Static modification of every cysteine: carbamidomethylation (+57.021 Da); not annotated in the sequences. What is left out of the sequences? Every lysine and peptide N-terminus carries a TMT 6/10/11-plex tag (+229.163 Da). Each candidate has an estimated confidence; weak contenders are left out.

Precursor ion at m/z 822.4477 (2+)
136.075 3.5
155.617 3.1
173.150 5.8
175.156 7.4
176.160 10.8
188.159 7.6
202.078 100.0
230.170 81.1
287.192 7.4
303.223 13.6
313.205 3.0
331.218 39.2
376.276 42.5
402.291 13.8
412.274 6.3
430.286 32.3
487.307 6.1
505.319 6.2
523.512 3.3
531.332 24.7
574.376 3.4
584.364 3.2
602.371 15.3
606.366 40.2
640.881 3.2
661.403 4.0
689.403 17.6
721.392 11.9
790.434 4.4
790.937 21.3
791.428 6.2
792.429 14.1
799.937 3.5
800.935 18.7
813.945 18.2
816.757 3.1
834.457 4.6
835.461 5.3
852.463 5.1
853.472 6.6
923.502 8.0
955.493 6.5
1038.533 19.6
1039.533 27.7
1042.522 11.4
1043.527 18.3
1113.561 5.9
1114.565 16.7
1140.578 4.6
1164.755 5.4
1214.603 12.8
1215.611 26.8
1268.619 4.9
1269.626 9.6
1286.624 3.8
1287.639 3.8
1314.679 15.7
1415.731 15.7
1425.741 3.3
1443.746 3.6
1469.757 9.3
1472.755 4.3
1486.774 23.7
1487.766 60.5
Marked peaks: 230.170 -> whole tag; 376.276 -> y1; 606.366 -> y3; 331.218 -> b1; 430.286 -> b2; 531.332 -> b3; 1038.533 -> b8; 689.403 -> b5; 602.371 -> b4; 792.429 -> y5; 402.291 -> a2; 303.223 -> a1; 1214.603 -> y9; 721.392 -> y4; 1042.522 -> y7; 923.502 -> b7; 955.493 -> y6; 412.274 -> b2-18; 505.319 -> y2; 487.307 -> y2-18; 1113.561 -> y8; 852.463 -> b6; 1268.619 -> b10; 834.457 -> b6-18; 661.403 -> a5; 136.075 -> imm(Y); 574.376 -> a4; 584.364 -> b4-18
Match: TVTASYAN[Deamidated]TEK
Assignment confidence: 0.99
Theoretical neutral mass: 1642.8820 Da; Explained intensity: 48%; Observed mass: 1642.881 Da

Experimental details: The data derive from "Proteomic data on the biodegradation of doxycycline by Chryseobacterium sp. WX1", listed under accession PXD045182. Derived from Chryseobacterium sp. P567. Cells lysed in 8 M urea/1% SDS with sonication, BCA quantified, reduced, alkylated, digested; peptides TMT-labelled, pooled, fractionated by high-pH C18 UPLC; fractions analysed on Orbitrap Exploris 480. Sample details: strain: WX1; material: cells; time: 24 h; medium: doxycycline degradation medium. Proteolysis: trypsin. The instrument was Orbitrap Exploris 480, and the fragmentation method was HCD.